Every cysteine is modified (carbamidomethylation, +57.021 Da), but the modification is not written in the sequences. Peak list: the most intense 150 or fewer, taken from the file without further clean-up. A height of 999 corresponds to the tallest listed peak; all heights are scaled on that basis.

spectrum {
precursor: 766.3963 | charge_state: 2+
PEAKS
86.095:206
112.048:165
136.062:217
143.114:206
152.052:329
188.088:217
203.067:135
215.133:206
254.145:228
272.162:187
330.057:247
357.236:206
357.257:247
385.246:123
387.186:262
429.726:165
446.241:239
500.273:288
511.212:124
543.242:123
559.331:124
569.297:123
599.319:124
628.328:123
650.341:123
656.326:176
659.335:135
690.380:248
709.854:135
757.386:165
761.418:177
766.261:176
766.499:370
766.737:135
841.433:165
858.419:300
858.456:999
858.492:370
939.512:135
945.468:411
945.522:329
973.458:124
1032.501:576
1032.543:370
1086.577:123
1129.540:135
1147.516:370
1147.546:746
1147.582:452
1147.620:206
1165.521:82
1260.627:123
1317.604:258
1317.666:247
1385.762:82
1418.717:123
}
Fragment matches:
- 446.24: y4
- 559.33: y5 +I
- 858.46: y8 +PAM
- 429.73: y8++
- 945.47: y9 +S
- 1032.50: y10 +S
- 1147.55: y11 +D
- 1260.63: y12 +I
- 1317.67: y13 +G
- 659.34: y13++
- 1418.72: y14 +T
- 709.85: y14++
- 272.16: b3 +ITG
- 385.25: b4 +I
- 500.27: b5 +D
- 973.46: b10
- 841.43: y8-NH3
- 1129.54: y11-H2O
- 254.15: b3-H2O
- 569.30: b6-H2O
- 656.33: b7-H2O
- 757.39: precursor-H2O++
- 203.07: internal-DS
- 387.19: internal-TGID
- 86.10: imm L/I
Peptide candidates:
* ITGIDSSPAMIAEAR [very high, 99%]
Chemical formula: C64H110N18O23S; Explained intensity: 48%; Cleavages seen: 9 of 14; Source protein: Trans-aconitate 2-methyltransferase (tam, Q8XAZ2); Position in protein: 58-72; Organism: Escherichia coli; Observed mass: 1530.778 Da

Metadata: The sample is from Escherichia coli. The sample: extract: phosphopeptide enrichment. Digest: trypsin. These spectra were measured on TripleTOF 5600.